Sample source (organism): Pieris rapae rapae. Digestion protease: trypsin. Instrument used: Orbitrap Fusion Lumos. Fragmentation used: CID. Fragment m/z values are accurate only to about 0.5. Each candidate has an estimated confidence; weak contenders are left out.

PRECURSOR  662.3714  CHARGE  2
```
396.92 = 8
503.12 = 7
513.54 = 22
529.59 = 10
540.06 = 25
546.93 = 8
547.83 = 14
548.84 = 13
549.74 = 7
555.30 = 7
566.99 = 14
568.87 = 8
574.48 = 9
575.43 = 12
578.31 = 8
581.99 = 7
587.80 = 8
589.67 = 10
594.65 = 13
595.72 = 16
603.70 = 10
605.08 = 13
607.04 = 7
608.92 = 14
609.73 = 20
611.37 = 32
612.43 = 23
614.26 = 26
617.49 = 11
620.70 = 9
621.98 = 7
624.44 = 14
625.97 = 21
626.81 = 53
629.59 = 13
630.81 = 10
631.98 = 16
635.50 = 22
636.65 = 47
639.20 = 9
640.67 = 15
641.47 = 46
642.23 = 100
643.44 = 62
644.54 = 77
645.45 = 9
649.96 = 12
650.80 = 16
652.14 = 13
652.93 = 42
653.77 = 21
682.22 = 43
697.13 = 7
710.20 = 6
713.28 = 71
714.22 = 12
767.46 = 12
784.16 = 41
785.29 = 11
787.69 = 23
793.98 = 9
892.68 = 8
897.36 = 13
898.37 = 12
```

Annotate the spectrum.
* 540.06 = b5
* 611.37 = b6
* 642.23 = y6
* 652.93 = p-H2O^2
* 682.22 = b7
* 713.28 = y7
* 714.22 = y7+i
* 784.16 = y8
* 785.29 = y8+i
* 897.36 = y9

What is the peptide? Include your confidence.
1. VQQALAAPGALER - confident

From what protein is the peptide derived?
Glutathione synthetase (PIBRA_LOCUS4407, A0A9P0TFN3, Pieris brassicae), residues 311 to 323; number of other genes with the same peptide: 1.

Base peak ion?
The ion at m/z 642.23 is y6, corresponding to the last 6 residues (PGALER), charge 1+.